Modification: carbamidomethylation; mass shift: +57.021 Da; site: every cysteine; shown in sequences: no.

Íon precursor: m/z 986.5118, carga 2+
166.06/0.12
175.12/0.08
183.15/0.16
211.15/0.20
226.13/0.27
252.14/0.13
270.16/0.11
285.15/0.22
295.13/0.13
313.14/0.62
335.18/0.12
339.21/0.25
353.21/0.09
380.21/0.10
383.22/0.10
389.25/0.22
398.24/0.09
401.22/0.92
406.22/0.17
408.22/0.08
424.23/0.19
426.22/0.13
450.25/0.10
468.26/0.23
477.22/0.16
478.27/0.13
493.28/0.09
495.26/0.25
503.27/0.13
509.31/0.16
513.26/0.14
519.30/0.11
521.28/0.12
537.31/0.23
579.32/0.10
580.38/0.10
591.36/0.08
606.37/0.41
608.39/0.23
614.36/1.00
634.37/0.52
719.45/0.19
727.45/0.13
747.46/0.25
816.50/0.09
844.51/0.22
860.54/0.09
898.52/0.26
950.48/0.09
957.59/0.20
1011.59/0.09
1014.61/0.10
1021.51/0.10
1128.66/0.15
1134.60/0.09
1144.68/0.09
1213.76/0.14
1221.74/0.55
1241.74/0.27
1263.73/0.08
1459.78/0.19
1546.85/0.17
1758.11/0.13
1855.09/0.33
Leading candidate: (me2)-HFLSPEVLASYAIDPER
Conf.: 40%
Precursor neutral mass: 1971.009 Da
Assigned peaks: y1+ = 175.12, y3+ = 401.22, y8+ = 950.48, y9+ = 1021.51, y10+ = 1134.60, y13+ = 1459.78

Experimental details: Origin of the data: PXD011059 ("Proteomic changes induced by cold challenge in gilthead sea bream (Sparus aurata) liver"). Sampled organism(s): Sparus aurata. Sample conditions: material: liver (pool of three fish); time: t1 (end of 4-week cooling to 11 °C); medium: experimental feed formulation; setting: recirculating aquaculture system tanks; extract: urea/thiourea/CHAPS protein extract, filter-aided tryptic digest. Digestion protease: trypsin. The peptides were measured on Q-Tof Ultima.